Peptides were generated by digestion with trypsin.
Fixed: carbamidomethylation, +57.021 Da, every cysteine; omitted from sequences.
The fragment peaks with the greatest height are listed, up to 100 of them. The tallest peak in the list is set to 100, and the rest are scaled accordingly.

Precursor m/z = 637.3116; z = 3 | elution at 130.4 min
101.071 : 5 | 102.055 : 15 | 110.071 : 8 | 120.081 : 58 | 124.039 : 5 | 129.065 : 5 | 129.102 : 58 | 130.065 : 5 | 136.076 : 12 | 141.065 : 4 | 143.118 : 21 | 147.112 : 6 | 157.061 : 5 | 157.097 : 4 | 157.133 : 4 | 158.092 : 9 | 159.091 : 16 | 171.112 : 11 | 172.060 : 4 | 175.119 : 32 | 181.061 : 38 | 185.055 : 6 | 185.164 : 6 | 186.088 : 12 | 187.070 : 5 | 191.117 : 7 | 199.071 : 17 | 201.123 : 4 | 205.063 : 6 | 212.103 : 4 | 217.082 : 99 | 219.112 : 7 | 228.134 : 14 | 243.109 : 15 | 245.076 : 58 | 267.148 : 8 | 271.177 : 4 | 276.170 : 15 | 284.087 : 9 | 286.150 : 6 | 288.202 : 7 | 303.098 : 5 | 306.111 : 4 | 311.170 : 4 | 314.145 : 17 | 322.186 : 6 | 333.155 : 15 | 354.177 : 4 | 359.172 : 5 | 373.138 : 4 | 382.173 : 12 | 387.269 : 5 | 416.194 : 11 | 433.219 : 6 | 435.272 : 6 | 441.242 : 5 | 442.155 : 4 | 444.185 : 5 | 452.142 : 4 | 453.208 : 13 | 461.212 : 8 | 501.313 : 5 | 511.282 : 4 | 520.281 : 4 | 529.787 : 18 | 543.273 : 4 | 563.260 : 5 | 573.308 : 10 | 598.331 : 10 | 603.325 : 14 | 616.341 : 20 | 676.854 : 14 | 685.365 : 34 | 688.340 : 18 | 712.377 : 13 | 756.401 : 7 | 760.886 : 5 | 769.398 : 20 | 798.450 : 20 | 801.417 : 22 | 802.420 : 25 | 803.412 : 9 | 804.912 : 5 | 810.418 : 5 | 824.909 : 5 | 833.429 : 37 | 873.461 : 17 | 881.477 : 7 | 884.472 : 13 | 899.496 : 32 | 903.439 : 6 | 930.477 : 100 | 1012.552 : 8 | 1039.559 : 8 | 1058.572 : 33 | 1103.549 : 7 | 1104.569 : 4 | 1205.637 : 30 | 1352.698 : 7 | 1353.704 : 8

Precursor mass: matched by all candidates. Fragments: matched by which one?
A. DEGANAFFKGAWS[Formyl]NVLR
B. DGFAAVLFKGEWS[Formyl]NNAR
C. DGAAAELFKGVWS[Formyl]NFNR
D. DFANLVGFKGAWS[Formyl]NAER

Candidate A.

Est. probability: 0.90
Interpreted peaks:
- 175.119: y1
- 288.202: y2
- 387.269: y3
- 501.313: y4
- 616.341: y5
- 802.420: y6
- 873.461: y7
- 930.477: y8
- 1058.572: y9
- 529.787: y9^2+
- 1205.637: y10
- 603.325: y10^2+
- 1352.698: y11
- 676.854: y11^2+
- 712.377: y12^2+
- 769.398: y13^2+
- 804.912: y14^2+
- 833.429: y15^2+
- 245.076: b2
- 373.138: b4
- 158.092: y1-NH3
- 271.177: y2-NH3
- 598.331: y5-H2O
- 760.886: y13-NH3^2+
- 824.909: y15-NH3^2+
- 284.087: b3-H2O
- 217.082: a2
- 101.071: internal-GA-CO
- 129.065: internal-GA
- 186.088: internal-AN
- 187.070: internal-EG
- 191.117: internal-AF-CO
- 219.112: internal-AF
- 243.109: internal-GAN
- 276.170: internal-FK
- 314.145: internal-GANA
- 333.155: internal-NAF
- 102.055: immonium E
- 120.081: immonium F
- 159.091: immonium W
- 1353.704: y11 isotope